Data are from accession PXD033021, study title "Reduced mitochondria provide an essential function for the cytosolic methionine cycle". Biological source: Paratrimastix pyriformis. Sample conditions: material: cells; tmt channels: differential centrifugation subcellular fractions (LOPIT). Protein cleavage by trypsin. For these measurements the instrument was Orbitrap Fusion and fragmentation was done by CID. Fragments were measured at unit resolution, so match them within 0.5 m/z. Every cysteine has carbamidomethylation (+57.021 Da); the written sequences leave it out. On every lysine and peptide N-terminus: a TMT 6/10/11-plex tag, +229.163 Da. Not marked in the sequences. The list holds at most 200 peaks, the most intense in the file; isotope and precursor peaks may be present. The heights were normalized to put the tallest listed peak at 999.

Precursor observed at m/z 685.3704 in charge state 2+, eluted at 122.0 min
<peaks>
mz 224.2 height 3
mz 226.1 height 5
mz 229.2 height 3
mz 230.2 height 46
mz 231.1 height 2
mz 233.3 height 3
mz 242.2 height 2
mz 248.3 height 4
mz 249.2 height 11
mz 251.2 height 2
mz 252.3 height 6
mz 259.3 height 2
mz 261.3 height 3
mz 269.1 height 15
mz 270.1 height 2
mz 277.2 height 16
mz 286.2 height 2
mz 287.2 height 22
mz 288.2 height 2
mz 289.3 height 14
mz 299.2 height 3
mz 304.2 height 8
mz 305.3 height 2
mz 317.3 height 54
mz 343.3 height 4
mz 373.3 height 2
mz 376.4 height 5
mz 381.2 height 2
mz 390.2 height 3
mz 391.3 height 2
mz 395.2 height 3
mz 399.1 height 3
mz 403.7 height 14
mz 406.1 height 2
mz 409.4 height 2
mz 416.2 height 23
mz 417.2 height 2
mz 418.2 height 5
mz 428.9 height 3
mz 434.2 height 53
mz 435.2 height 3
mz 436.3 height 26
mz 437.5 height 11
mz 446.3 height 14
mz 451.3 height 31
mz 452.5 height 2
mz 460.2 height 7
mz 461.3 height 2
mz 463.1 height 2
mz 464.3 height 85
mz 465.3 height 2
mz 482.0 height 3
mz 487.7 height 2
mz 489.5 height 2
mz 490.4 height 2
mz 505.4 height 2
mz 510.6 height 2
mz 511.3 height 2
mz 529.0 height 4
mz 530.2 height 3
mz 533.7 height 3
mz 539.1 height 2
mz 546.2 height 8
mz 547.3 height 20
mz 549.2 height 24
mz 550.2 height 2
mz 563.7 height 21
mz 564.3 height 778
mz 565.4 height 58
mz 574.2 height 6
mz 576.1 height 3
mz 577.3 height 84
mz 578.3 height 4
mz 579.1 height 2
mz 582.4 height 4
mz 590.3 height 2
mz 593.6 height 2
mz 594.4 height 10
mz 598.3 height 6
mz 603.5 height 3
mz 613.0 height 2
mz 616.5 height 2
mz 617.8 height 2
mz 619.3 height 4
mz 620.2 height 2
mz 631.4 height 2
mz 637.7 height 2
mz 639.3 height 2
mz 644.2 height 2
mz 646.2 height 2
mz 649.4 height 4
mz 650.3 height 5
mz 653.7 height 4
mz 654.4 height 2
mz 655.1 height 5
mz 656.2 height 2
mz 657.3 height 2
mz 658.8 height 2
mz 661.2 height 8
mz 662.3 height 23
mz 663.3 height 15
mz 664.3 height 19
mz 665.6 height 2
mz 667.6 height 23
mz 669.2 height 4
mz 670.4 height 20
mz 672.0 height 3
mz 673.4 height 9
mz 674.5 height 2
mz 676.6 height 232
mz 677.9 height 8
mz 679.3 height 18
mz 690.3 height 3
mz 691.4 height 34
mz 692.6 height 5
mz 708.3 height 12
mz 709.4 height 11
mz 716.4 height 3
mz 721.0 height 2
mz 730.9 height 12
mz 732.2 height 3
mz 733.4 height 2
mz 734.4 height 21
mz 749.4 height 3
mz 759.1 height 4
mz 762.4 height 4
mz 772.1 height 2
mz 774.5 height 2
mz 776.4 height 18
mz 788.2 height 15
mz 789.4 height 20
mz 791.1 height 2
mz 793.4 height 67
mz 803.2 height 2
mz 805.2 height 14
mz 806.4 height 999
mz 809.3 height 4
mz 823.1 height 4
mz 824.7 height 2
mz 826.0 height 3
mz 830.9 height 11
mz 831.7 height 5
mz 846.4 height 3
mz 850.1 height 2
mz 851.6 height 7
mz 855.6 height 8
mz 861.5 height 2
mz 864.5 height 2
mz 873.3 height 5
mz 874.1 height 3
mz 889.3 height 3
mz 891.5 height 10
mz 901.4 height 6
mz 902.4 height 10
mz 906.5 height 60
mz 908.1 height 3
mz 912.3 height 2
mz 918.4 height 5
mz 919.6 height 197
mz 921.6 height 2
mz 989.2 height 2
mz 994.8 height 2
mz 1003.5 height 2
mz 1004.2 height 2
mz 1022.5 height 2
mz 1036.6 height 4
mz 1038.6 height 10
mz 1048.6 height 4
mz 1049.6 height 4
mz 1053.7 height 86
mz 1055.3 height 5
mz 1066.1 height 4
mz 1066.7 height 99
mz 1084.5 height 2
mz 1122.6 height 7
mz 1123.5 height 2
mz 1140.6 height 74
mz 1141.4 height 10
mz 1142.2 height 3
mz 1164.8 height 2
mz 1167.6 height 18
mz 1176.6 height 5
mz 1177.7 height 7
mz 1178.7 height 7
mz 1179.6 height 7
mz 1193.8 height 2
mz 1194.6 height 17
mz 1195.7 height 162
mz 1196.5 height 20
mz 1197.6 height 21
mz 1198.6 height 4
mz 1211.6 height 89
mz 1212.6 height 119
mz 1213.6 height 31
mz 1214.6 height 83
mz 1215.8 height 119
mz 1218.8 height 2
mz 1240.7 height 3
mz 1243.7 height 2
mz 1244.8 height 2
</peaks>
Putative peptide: SFINDIFER
Chance of being right: 99%
Other possibilities: none
Mods: only the fixed ones; Chemical formula: C60[13C]4H97N14[15N]O18; Mass error: +1.6 ppm; Bond coverage: 8 of 8; Source protein: Histone H2B (PAPYR_3997, A0ABQ8UJD0); Organism: Paratrimastix pyriformis; Measured neutral mass: 1368.726 Da
Annotation:
* 287.2 = y_2-NH3
* 317.3 = b_1
* 434.2 = y_3-NH3
* 435.2 = y_3-NH3+i
* 436.3 = a_2
* 451.3 = y_3
* 464.3 = b_2
* 465.3 = b_2+i
* 564.3 = y_4
* 565.4 = y_4+i
* 577.3 = b_3
* 578.3 = b_3+i
* 662.3 = y_5-NH3
* 676.6 = prec-H2O²⁺
* 691.4 = b_4
* 789.4 = b_5-NH3
* 793.4 = y_6
* 806.4 = b_5
* 906.5 = y_7
* 919.6 = b_6
* 1053.7 = y_8
* 1066.7 = b_7
* 1195.7 = b_8
* 1196.5 = b_8+i